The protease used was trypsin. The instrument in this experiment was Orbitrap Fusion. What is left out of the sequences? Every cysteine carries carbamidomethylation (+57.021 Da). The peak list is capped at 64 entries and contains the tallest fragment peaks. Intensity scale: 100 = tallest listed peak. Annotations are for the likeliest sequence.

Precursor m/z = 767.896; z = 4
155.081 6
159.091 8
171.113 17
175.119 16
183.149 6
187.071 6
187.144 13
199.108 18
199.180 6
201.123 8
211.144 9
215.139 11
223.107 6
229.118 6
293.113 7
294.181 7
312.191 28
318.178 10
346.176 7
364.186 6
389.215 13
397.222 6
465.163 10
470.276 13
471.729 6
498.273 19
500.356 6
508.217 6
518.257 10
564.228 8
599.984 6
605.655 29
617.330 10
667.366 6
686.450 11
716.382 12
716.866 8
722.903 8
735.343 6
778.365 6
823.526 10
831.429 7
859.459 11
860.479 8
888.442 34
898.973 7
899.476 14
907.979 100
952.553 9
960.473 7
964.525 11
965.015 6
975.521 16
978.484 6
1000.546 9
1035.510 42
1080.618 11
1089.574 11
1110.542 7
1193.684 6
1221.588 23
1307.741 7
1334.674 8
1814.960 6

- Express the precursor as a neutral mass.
  Applying (m/z − 1.00728) × 4 yields 3067.555 Da.

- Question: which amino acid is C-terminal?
  Arginine (R)

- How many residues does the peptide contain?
  A total of 27 residues.

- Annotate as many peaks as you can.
  175.119 y1 | 500.356 y4 | 686.450 y6 | 823.526 y7 | 952.553 y8 | 1080.618 y9 | 1193.684 y10 | 1307.741 y11 | 722.903 y12^2+ | 859.459 y15^2+ | 1814.960 y16 | 907.979 y16^2+ | 605.655 y16^3+ | 964.525 y17^2+ | 1089.574 y19^2+ | 215.139 b2 | 778.365 b7 | 978.484 b9 | 1334.674 b24^2+ | 898.973 y16-H2O^2+ | 899.476 y16-NH3^2+ | 960.473 b9-H2O | 187.144 a2 | 155.081 internal PG | 183.149 internal IP-CO | 187.071 internal GE | 201.123 internal IS | 211.144 internal IP | 229.118 internal EV | 293.113 internal YE | 346.176 internal ISY-H2O | 364.186 internal ISY | 465.163 internal N(deam)GYE | 508.217 internal PGESH

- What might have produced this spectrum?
  LTN(deam)GYEVISYIPGESHNLQEHSVVLIR
Probability correct: 0.90

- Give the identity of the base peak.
  At m/z 907.979 the ion is y16^2+, which denotes the last 16 residues (PGESHNLQEHSVVLIR), charge 2+.

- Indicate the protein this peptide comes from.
  Small ribosomal subunit protein uS12 (rpsL, Q5LMR2, Ruegeria pomeroyi), residues 57 to 83.

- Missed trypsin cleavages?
  None.